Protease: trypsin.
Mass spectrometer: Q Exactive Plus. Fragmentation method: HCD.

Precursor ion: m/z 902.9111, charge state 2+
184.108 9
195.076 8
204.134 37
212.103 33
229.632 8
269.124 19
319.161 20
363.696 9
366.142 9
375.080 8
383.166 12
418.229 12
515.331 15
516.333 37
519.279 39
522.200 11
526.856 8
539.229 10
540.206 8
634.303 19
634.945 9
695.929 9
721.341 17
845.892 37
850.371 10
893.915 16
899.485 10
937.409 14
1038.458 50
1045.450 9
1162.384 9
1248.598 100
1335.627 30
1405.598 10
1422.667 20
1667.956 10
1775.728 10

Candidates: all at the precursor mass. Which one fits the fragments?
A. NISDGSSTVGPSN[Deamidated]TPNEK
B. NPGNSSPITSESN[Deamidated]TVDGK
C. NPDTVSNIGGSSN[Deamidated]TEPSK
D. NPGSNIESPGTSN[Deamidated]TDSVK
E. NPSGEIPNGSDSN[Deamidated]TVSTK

Answer: B

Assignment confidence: 99%
Fragment assignments: 184.11 [a2] | 195.08 [b2-NH3] | 204.13 [y2] | 212.10 [b2] | 269.12 [b3] | 319.16 [y3] | 366.14 [b4-NH3] | 383.17 [b4] | 418.23 [y4] | 519.28 [y5] | 540.21 [b6-NH3] | 634.30 [y6] | 721.34 [y7] | 845.89 [y17 2+] | 850.37 [y8] | 893.92 [prec-H2O 2+] | 937.41 [y9] | 1038.46 [y10] | 1248.60 [y12] | 1335.63 [y13] | 1422.67 [y14]